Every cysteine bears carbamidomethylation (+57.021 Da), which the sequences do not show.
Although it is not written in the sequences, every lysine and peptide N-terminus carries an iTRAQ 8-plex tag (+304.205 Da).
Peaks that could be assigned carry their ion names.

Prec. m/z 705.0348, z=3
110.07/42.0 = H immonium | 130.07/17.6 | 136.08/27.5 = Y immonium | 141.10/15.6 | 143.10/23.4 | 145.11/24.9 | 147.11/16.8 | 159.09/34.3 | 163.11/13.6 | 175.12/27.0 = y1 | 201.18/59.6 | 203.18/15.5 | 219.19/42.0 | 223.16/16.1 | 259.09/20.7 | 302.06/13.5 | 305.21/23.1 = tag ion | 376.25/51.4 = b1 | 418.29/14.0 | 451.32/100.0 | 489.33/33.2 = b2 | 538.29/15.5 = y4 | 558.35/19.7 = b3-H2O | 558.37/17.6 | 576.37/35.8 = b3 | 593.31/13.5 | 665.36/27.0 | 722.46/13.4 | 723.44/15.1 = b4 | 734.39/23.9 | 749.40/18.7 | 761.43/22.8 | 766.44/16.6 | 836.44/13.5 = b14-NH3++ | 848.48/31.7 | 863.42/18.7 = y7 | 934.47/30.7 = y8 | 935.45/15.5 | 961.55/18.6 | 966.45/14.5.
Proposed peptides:
1) AISFVGSNVAGMHIYSR (confidence 0.99)
Molecular formula: C87[13C]7H149N26[15N]O26S
Precursor mass error: -12.6 ppm
Backbone bonds with an ion: 8 of 16
Neutral mass: 2112.083 Da
Order not shown by the fragments: V5-V9, G11-H13, I14-S16

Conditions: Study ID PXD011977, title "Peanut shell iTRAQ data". The sample is from Arachis hypogaea. Recorded for this sample: run type: fraction series; material: shell; extract: high-pH reversed-phase peptide fraction; itraq channels: mixed treatment conditions. Protein cleavage by trypsin. The mass spectrometer used for acquisition was TripleTOF 5600.